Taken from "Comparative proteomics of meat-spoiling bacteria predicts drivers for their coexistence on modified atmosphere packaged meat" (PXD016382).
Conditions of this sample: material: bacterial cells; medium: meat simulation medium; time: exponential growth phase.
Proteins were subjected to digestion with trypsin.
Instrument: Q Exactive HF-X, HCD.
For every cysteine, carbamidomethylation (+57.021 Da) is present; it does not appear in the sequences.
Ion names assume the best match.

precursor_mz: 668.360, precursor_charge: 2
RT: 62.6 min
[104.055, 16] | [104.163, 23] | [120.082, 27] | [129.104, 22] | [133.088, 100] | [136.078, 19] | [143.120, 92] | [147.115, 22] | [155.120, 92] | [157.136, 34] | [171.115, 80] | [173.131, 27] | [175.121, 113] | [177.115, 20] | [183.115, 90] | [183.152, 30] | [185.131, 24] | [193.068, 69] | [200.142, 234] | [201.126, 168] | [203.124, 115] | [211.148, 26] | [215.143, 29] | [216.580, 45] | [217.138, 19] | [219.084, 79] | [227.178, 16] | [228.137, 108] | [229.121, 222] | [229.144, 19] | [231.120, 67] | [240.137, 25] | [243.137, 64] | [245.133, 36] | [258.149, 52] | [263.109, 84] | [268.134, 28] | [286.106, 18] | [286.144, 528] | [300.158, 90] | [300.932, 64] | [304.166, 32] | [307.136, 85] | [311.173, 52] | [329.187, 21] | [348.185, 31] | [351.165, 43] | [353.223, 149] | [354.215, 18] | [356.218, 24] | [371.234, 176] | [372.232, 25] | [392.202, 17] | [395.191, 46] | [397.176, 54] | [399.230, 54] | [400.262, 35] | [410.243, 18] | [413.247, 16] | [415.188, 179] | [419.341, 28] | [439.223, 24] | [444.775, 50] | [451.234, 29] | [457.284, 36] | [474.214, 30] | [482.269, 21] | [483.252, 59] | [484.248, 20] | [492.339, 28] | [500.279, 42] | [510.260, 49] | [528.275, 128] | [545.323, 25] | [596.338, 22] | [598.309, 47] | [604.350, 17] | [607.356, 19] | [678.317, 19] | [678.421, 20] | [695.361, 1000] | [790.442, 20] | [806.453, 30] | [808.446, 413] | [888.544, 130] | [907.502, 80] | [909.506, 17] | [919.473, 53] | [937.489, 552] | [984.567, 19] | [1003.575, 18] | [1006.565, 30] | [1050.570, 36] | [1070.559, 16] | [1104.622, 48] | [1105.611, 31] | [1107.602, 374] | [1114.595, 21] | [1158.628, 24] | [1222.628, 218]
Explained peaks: y1 (175.121), y2 (304.166), y3 (451.234), y4 (598.309), y5 (695.361), y5²⁺ (348.185), y6 (808.446), y7 (937.489), y8 (1050.570), y9 (1107.602), y10 (1222.628), b2 (229.121), b3 (286.144), b4 (399.230), b5 (528.275), y6-H2O (790.442), y7-H2O (919.473), b3-H2O (268.134), b5-H2O (510.260), a2 (201.126), a3 (258.149), a4 (371.234), a5 (500.279), GL-CO internal (143.120), GL internal (171.115), LP-CO internal (183.152), LP internal (211.148), LE-CO internal (215.143), PF-CO internal (217.138), LE internal (243.137), PF internal (245.133), GLE internal (300.158), PFF internal (392.202), GLEL internal (413.247), DGLE internal (415.188), Imm-F (120.082)
Best match: IDGLELPFFER - high
Modified residues: none
Molecular formula: C63H94N14O18
Matched intensity: 64%
Cleavages seen: 10 of 10
From protein: Fe-S cluster assembly protein SufD (sufD, A0A5F0MEG0)
Position in protein: 37-47